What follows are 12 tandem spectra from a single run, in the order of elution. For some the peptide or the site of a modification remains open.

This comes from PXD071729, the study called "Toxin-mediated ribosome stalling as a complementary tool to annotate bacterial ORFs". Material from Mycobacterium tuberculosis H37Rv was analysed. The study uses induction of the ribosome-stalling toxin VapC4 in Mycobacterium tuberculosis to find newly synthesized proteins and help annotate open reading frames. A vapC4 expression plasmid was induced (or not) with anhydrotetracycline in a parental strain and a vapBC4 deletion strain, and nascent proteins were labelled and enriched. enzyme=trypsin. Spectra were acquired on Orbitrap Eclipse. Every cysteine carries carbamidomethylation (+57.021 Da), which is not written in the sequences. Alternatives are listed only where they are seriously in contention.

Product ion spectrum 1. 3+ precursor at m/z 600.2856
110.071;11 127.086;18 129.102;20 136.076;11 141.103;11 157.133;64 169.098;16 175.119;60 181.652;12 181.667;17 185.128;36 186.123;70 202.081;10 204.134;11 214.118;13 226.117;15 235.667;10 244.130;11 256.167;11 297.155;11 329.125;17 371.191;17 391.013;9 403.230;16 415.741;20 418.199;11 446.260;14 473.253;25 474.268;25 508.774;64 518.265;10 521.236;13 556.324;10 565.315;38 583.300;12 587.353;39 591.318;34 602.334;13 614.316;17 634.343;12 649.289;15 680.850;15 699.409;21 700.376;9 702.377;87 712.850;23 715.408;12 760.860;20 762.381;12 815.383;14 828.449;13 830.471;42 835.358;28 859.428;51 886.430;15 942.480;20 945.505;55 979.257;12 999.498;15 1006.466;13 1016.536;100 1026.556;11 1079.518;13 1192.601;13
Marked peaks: 110.07 is imm H | 175.12 is y1 | 186.12 is a2 | 214.12 is b2 | 521.24 is y5 | 649.29 is y6 | 680.85 is y13-CH4SO++ | 712.85 is y13++ | 762.38 is y7 | 859.43 is y8 | 1006.47 is y9 | 1079.52 is y10-CH4SO | 1192.60 is y11-CH4SO
First choice: NVCPALHM[Oxidation]PLQSGSDR with an M+1 precursor
Confidence: high, 99%
PTMs: oxidation on M8
Cleavages seen: 8 of 15
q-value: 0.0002
Order not fixed by the main ion series: N1-V2, P4-H7, S12-D15

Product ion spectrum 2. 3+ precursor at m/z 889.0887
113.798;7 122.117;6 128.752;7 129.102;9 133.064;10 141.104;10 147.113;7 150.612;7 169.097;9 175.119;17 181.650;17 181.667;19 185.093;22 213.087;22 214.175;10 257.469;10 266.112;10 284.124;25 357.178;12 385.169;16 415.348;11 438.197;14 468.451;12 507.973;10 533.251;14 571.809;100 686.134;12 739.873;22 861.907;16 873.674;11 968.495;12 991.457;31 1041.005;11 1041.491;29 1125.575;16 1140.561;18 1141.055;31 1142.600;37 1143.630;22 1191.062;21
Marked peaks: 141.10 is internal-PA-CO | 169.10 is internal-PA | 175.12 is y1 | 185.09 is a2 | 213.09 is b2 | 266.11 is b3-H2O | 284.12 is b3 | 357.18 is a4 | 385.17 is b4 | 438.20 is b5-H2O | 571.81 is y9++ | 861.91 is y15++ | 991.46 is y17++ | 1041.01 is y18++ | 1125.58 is y9-NH3 | 1140.56 is y20++ | 1141.06 is y20++ M+1 | 1142.60 is y9 | 1191.06 is y21++
First choice: DPATAQVCVYSSAGDPATLHEYRR with an M+1 precursor
Confidence: fairly high, 90%
PTMs: only the fixed ones
Cleavages seen: 8 of 23
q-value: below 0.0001
Order not fixed by the main ion series: D1-P2, A5-Q6, C8-V9, Y10-D15, P16-R23

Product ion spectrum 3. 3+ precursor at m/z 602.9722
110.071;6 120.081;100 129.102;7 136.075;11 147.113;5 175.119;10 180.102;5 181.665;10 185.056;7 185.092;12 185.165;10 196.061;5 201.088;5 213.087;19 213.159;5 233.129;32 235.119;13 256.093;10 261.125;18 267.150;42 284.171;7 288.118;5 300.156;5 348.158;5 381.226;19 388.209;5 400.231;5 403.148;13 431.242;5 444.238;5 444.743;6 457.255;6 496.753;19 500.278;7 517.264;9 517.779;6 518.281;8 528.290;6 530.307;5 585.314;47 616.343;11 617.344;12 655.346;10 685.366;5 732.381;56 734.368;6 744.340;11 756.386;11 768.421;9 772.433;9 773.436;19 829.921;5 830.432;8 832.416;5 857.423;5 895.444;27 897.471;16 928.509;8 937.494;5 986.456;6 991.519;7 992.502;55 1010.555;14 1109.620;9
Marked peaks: 110.07 is imm H | 120.08 is imm F | 129.10 is y1-H2O | 147.11 is y1 | 267.15 is a2 | 284.17 is y2 | 288.12 is internal-SAE | 300.16 is internal-AEV | 381.23 is y3 | 388.21 is internal-LHH | 403.15 is internal-DSAE | 518.28 is y4 | 655.35 is y5 | 756.39 is y13++ | 768.42 is y6 | 829.92 is y14++ | 897.47 is y7 | 1010.56 is y8 | 1109.62 is y9
First choice: FFDSAEVIELHHPHK with an M+1 precursor
Confidence: high, 99%
PTMs: none
Cleavages seen: 11 of 14
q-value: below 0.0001
Order not fixed by the main ion series: D3-E6

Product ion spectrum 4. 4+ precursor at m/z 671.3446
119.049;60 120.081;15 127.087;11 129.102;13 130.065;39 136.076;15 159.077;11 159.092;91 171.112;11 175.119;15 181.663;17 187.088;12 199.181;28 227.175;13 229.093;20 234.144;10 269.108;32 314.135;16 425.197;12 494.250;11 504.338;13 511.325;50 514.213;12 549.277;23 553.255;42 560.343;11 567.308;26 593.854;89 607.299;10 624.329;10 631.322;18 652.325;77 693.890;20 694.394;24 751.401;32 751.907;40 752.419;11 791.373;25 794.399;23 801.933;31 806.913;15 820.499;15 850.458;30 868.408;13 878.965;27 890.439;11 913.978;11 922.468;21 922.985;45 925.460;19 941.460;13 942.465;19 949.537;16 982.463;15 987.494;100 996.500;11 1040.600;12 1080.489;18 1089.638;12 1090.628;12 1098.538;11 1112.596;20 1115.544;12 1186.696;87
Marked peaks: 129.10 is y1-H2O | 159.09 is imm W | 269.11 is b2 | 314.14 is internal-PTD | 425.20 is b4 | 511.33 is y5 | 514.21 is internal-PTDAE | 553.26 is b5 | 567.31 is y16+++ | 593.85 is y11++ | 624.33 is a6 | 652.33 is b6 | 693.89 is y13++ | 694.39 is y13++ M+1 | 751.40 is y14++ | 751.91 is y14++ M+1 | 801.93 is y15++ | 850.46 is y16++ | 878.97 is y17++ | 913.98 is y18-NH3++ | 922.47 is y18++ | 982.46 is b9 | 1089.64 is y10 | 1186.70 is y11
First choice: MHGVQVWSGPTDAEPPDRPIPGPLK with an M+1 precursor
Confidence: high, 99%
PTMs: none
Cleavages seen: 13 of 24
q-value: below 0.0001
Order not fixed by the main ion series: M1-H2, G3-V4, A13-E14, P16-I20, P21-K25

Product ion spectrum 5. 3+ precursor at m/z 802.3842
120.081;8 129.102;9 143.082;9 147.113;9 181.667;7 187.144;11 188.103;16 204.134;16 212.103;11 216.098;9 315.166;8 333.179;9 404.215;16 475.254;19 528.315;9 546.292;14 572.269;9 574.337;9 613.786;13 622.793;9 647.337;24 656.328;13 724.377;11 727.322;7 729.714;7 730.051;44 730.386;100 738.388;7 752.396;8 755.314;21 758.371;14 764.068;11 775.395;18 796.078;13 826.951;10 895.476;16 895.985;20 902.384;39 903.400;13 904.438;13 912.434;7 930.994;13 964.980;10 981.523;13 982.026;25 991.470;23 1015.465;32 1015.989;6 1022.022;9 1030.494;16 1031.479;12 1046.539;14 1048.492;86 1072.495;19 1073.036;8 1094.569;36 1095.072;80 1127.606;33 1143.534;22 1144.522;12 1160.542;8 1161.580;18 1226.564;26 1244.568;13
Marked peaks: 120.08 is imm F | 129.10 is y1-H2O | 143.08 is internal-AA | 147.11 is y1 | 204.13 is y2 | 315.17 is y3-H2O | 333.18 is y3 | 404.22 is y4 | 475.25 is y5 | 546.29 is y6 | 572.27 is b10++ | 613.79 is b11-H2O++ | 622.79 is b11++ | 647.34 is y7 | 727.32 is a6 | 752.40 is y16++ | 755.31 is b6 | 758.37 is y8-NH3 | 775.40 is y8 | 902.38 is b7 | 904.44 is y9 | 991.47 is y10 | 1015.47 is b8 | 1030.49 is y11-H2O | 1031.48 is y11-NH3 | 1048.49 is y11 | 1072.50 is b9 | 1143.53 is b10 | 1161.58 is y12 | 1226.56 is b11-H2O | 1244.57 is b11
First choice: DW[Dioxidation]QHGVFIGATLGSEQTAAAEGK
Confidence: medium, 80%

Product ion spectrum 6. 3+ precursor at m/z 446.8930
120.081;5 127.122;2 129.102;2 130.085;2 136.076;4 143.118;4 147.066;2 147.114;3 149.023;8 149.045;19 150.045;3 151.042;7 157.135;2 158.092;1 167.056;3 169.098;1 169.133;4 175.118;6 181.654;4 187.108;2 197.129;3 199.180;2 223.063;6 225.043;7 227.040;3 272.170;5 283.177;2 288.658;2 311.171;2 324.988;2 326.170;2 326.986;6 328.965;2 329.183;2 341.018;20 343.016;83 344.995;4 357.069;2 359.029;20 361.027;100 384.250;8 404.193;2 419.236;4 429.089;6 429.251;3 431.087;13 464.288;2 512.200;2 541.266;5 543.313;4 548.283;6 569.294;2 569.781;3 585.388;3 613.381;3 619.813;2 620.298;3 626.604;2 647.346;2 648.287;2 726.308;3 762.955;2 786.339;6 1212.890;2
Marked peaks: 120.08 is imm F | 158.09 is y1-NH3 | 175.12 is y1 | 272.17 is y2 | 419.24 is y3 | 541.27 is y9++ | 548.28 is y4 | 569.78 is y10++ | 620.30 is y11++ | 647.35 is y5 | 786.34 is y6
First choice: VTGPVVDVEFPR + an aluminium ion in place of three protons (+23.958 Da) (site open)
Confidence: low, 40%

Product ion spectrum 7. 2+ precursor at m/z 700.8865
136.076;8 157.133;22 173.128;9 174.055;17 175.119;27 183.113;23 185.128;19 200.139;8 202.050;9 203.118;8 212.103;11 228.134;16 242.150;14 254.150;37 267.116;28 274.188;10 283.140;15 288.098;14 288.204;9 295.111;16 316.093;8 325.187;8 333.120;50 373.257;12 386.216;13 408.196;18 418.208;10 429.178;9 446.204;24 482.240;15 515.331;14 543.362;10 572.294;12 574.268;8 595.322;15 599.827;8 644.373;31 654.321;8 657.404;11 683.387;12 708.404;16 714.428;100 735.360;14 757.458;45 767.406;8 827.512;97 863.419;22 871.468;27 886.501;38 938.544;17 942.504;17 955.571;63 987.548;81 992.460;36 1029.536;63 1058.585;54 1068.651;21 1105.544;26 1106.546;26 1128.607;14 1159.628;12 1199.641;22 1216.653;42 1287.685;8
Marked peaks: 175.12 is y1 | 274.19 is y2 | 316.09 is b2-NH3 | 333.12 is b2 | 373.26 is y3 | 418.21 is a3 | 429.18 is b3-NH3 | 446.20 is b3 | 543.36 is y5 | 574.27 is b4 | 657.40 is y6 | 714.43 is y7 | 827.51 is y8 | 938.54 is y9-NH3 | 955.57 is y9 | 1068.65 is y10
First choice: W[Dioxidation]NLQLGNAVVVR
Confidence: fairly high, 90%
PTMs: dioxidation on W1
Cleavages seen: 9 of 11
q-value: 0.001
Order not fixed by the main ion series: W1-N2, A8-V9

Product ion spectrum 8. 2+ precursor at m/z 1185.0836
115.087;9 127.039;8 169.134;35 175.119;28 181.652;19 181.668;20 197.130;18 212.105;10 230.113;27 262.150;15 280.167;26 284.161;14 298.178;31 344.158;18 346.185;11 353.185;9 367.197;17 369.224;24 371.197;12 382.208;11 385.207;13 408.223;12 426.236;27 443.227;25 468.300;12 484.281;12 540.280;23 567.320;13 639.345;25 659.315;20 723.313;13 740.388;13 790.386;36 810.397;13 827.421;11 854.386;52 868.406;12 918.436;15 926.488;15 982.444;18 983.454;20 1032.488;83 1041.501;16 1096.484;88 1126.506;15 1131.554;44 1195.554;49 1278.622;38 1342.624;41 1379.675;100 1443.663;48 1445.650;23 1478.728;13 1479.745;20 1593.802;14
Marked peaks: 169.13 is internal-PV-CO | 175.12 is y1 | 197.13 is internal-PV | 212.11 is internal-TQ-H2O | 230.11 is internal-TQ | 262.15 is y2 | 280.17 is internal-PVT-H2O | 284.16 is internal-SPV | 298.18 is internal-PVT | 344.16 is internal-TQN | 367.20 is b4-H2O | 385.21 is b4 | 426.24 is internal-PVTQ | 443.23 is internal-VTQN | 484.28 is b5 | 540.28 is internal-PVTQN | 567.32 is b6-H2O | 639.35 is internal-PVTQNV | 723.31 is y5-NH3 | 790.39 is y7-CH4SO | 810.40 is b8-NH3 | 827.42 is b8 | 854.39 is y7 | 918.44 is y8-CH4SO | 926.49 is b9 | 982.44 is y8 | 983.45 is y8 M+1 | 1032.49 is y18-H2O++ | 1041.50 is y18++ | 1096.48 is y9 | 1131.55 is y10-CH4SO | 1195.55 is y10 | 1278.62 is y11-CH4SO | 1342.62 is y11 | 1379.68 is y12-CH4SO | 1443.66 is y12
First choice: LSSPVTQNVTFVNQGGW[Dioxidation]M[Oxidation]LSR
Confidence: fairly high, 85%
PTMs: dioxidation on W17 and oxidation on M18
Cleavages seen: 12 of 20
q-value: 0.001
Order not fixed by the main ion series: L1-S3, T6-N8, G15-L19

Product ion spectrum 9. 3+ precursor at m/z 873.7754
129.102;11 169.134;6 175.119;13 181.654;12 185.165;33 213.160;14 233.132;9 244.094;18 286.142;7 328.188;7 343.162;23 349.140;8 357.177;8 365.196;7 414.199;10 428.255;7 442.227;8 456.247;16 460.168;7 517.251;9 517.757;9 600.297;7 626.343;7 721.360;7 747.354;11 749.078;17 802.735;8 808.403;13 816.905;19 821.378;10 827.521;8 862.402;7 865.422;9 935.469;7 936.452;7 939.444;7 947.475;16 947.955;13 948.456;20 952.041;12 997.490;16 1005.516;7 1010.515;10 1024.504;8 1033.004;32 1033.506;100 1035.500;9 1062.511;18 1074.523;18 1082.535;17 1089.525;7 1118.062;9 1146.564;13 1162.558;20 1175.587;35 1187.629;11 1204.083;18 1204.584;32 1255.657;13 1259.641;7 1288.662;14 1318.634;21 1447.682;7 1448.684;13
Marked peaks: 175.12 is y1 | 185.17 is a2 | 213.16 is b2 | 244.09 is internal-DGA | 286.14 is internal-LDG | 328.19 is b3 | 343.16 is internal-DGAV | 357.18 is internal-EQV | 365.20 is y2 | 428.26 is a5 | 456.25 is b5 | 517.25 is y8++ | 517.76 is y8++ M+1 | 626.34 is b7 | 721.36 is y5 | 808.40 is y6 | 816.91 is y14++ | 865.42 is y15-H2O++ | 936.45 is y7 | 939.44 is y16-NH3++ | 947.96 is y16++ | 948.46 is y16++ M+1 | 997.49 is y17++ | 1024.50 is y18-NH3++ | 1033.00 is y18++ | 1033.51 is y8 | 1082.54 is y19++ | 1118.06 is y20++ | 1146.56 is y21++ | 1162.56 is y9 | 1204.08 is y22++ | 1204.58 is y22++ M+1 | 1318.63 is y11 | 1447.68 is y12
First choice: VLDGAVAVFDGKEGVEPQSEQVW[Trp->Kynurenin]R
Confidence: fairly high, 90%
PTMs: oxidation to kynurenine on W23
Cleavages seen: 17 of 23
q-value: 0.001
Order not fixed by the main ion series: V1-L2, F9-D10, G11-K12, G14-V15, E20-V22

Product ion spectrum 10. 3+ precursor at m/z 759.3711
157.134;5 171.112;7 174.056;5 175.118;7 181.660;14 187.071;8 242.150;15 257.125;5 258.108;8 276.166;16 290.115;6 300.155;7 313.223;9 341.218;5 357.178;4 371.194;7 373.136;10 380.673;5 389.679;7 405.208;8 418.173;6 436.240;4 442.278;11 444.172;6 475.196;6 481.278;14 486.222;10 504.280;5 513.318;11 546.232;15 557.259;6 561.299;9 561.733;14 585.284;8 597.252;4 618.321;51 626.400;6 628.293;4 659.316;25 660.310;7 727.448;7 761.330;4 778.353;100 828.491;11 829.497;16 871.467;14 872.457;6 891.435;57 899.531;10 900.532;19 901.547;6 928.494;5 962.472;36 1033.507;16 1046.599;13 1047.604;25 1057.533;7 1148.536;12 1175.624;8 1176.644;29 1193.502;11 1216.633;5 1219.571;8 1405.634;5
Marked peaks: 171.11 is internal-LG | 175.12 is y1 | 187.07 is internal-GE | 242.15 is internal-QI | 257.13 is internal-QQ | 258.11 is internal-GEA | 276.17 is y2 | 290.12 is b2 | 300.16 is internal-LGE | 341.22 is internal-QIV | 371.19 is internal-LGEA | 373.14 is internal-GEAD | 380.67 is y7-H2O++ | 389.68 is y7++ | 405.21 is y3 | 418.17 is b3 | 475.20 is internal-W[Dioxidation]QQ | 504.28 is y4 | 546.23 is b4 | 561.30 is y5 | 618.32 is y6 | 659.32 is b5 | 761.33 is y7-NH3 | 778.35 is y7 | 871.47 is b7 | 891.44 is y8 | 928.49 is b8 | 962.47 is y9 | 1033.51 is y10 | 1057.53 is b9 | 1148.54 is y11 | 1219.57 is y12 | 1405.63 is y14
First choice: AW[Dioxidation]QQIVLGEADAAICGGVETR
Confidence: fairly high, 90%
PTMs: dioxidation on W2
Cleavages seen: 18 of 20
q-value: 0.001
Order not fixed by the main ion series: A1-W2, V6-L7

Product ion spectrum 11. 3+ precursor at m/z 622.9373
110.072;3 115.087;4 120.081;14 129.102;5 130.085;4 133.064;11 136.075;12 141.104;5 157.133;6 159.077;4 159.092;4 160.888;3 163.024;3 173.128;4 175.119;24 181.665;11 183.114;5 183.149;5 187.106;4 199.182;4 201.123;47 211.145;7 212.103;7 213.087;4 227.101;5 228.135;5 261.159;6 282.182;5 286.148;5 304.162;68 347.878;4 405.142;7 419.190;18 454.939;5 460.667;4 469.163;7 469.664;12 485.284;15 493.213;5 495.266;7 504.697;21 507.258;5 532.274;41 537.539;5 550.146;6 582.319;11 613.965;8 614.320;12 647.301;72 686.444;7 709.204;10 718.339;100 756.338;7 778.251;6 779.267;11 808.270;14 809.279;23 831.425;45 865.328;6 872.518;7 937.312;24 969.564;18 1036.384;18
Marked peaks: 173.13 is internal-IS-CO | 175.12 is y1 | 183.11 is internal-IS-H2O | 183.15 is internal-IP-CO | 201.12 is internal-IS | 211.15 is internal-IP | 212.10 is internal-PN | 228.14 is internal-NI | 304.16 is y2 | 419.19 is y3 | 532.27 is y4 | 647.30 is y5 | 718.34 is y6 | 808.27 is b7 | 831.43 is y7 | 937.31 is b8 | 1036.38 is b9
First choice: DIPNISDEVLADLDER with an iron(III) ion in place of three protons (+52.911 Da); the site is not settled
Confidence: fairly high, 90%

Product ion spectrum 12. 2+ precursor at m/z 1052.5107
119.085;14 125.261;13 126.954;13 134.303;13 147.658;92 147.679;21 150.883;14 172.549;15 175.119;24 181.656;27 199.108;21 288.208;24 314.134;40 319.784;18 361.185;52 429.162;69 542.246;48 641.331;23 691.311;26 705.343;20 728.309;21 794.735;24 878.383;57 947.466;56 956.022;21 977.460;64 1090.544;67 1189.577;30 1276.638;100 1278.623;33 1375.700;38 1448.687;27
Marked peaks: 175.12 is y1 | 314.13 is internal-DPT | 361.19 is y3 | 429.16 is internal-DPTD | 542.25 is internal-PTDDL | 728.31 is b7 | 878.38 is y8 | 977.46 is y9 | 1090.54 is y10 | 1276.64 is y12 | 1375.70 is y13
First choice: ADPTDDLVSVLVSSEVDGER with an M+1 precursor
Confidence: fairly high, 90%
PTMs: none
Cleavages seen: 7 of 19
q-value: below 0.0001
Order not fixed by the main ion series: A1-L7, S9-V10, S13-D17, G18-E19